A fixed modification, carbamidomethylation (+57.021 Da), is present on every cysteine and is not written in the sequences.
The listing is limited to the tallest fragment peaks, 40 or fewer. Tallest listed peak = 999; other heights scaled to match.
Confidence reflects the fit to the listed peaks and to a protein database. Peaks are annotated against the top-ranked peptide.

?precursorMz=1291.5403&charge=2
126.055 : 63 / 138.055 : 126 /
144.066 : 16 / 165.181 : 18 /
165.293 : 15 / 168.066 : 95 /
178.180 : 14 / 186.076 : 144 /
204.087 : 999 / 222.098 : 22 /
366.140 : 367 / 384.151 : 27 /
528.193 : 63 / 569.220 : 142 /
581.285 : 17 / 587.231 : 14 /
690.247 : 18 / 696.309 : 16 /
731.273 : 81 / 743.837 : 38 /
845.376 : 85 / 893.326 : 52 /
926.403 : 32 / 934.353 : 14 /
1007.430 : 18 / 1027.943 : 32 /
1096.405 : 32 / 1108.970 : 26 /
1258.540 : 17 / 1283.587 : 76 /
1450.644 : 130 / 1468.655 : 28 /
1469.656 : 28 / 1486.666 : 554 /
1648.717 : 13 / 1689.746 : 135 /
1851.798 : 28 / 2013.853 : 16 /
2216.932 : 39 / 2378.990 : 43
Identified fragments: nothing assigned
Peptide: no confident match
Neutral mass: 2581.066 Da

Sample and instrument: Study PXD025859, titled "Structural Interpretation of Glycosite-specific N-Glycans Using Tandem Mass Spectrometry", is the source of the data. Experimental condition: organism: Mus musculus; material: brain; treatment: sialidase. Digestion protease: trypsin. Recorded with HCD fragmentation (instrument: Orbitrap Fusion Lumos).